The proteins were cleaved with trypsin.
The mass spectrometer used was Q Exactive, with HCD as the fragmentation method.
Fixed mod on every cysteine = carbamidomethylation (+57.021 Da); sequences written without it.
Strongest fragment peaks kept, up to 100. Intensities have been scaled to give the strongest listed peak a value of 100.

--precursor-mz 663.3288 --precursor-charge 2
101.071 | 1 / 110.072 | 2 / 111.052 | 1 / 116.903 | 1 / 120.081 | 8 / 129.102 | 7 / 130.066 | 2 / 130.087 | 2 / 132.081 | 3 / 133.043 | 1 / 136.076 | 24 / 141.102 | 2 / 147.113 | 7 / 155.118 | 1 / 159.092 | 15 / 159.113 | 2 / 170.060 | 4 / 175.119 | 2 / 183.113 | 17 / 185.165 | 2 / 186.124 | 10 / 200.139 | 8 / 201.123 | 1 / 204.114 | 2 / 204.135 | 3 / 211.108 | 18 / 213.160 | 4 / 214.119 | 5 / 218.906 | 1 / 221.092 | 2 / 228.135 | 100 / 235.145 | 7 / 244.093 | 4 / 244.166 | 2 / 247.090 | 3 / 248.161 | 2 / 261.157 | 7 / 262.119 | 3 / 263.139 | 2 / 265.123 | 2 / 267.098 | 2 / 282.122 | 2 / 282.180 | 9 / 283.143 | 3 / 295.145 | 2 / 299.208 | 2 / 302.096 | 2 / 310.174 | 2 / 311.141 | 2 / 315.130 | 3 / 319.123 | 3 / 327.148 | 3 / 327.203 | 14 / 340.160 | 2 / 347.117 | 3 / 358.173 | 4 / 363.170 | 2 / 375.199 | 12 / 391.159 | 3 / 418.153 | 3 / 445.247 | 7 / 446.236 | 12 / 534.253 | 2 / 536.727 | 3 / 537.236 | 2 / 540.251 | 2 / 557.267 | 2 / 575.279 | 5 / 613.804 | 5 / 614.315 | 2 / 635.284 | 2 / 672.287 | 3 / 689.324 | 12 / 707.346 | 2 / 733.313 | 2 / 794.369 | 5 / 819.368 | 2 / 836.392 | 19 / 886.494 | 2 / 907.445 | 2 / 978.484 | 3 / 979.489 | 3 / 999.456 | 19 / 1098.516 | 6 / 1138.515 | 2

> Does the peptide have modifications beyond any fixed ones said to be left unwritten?
No reportable modification.

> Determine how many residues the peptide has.
12 amino acid residues.

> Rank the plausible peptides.
LNVYFNEANGGK
Posterior probability: 0.99

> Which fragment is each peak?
{"y1": 147.11, "y2": 204.14, "y3": 261.16, "y4": 375.20, "y5": 446.24, "y6": 575.28, "y7": 689.32, "y8": 836.39, "y9": 999.46, "y10": 1098.52, "b2": 228.14, "b3": 327.20, "y1-H2O": 129.10, "y1-NH3": 130.09, "y2-H2O": 186.12, "y4-NH3": 358.17, "y6-H2O": 557.27, "y8-NH3": 819.37, "b2-NH3": 211.11, "b3-NH3": 310.17, "a2": 200.14, "a3": 299.21, "internal NV": 214.12, "internal VY-CO": 235.15, "internal NE": 244.09, "internal FN": 262.12, "internal VY": 263.14, "internal YF-CO": 283.14, "internal YF": 311.14, "internal NEA": 315.13, "internal FNE": 391.16, "imm(F)": 120.08, "imm(Y)": 136.08}